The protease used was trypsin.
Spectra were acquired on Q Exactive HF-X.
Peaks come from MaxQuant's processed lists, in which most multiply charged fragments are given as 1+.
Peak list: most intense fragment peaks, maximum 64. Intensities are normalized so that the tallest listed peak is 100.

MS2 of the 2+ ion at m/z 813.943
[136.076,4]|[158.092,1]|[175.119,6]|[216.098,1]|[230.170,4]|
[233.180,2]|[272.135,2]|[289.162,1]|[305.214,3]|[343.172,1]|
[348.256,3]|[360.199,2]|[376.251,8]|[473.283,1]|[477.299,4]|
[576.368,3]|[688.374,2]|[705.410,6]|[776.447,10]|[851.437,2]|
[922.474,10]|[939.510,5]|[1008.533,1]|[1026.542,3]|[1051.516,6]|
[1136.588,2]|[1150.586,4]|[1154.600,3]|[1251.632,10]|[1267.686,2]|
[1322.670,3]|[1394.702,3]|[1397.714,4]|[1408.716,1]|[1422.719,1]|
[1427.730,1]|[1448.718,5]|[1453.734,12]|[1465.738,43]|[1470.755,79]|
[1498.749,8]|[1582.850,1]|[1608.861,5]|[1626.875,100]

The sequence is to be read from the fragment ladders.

The precursor's neutral mass is 1625.871 Da, given m/z 813.943 and charge 2+.

The y series is read from the C-terminus and starts from water plus a proton (19.018):
y1 175.119: +156.101 = R
y2 289.162: +114.043 = N
y3 360.199: +71.037 = A
y4 473.283: +113.084 = L/I
y6 688.374: +215.091 = tentatively N + T, or Q + S, order unknown
y7 851.437: +163.063 = Y
y8 922.474: +71.037 = A
y9 1051.516: +129.042 = E
y10 1150.586: +99.070 = V
y11 1251.632: +101.046 = T
End of the y ladder to MH+: 375.25 = A with the terminal +304.21

The b-ion series, read from the N-terminus, with a start of 1.007 (one proton):
b1 376.251: +375.244 = A with the terminal +304.21
b2 477.299: +101.048 = T
b3 576.368: +99.069 = V
b4 705.410: +129.042 = E
b5 776.447: +71.037 = A
b6 939.510: +163.063 = Y
b7 1026.542: +87.032 = S
b8 1154.600: +128.058 = Q
b9 1267.686: +113.086 = L/I
Last b ion to whole peptide (MH+, less water): 341.18 = unidentified residues

The matching sequence is [+304.2071]-ATVEAYSQIANR, which has a calculated mass of 1625.870 Da. The mass differences alone cannot distinguish L from I.

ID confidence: very high, 99%
Interpreted peaks: 1626.88 is precursor+; 776.45 is b5+; 1251.63 is y11+; 922.47 is y8+; 376.25 is b1+; 175.12 is y1+; 705.41 is b4+; 1051.52 is y9+; 939.51 is b6+; 477.30 is b2+; 1150.59 is y10+; 136.08 is immonium Y; 348.26 is a1+; 305.21 is tag ion; 576.37 is b3+; 1026.54 is b7+; 1154.60 is b8+; 272.14 is y2-NH3+; 851.44 is y7+; 688.37 is y6+; 1267.69 is b9+; 1136.59 is b8-H2O+; 360.20 is y3+; 473.28 is y4+; 343.17 is y3-NH3+; 158.09 is y1-NH3+; 1008.53 is b7-H2O+; 289.16 is y2+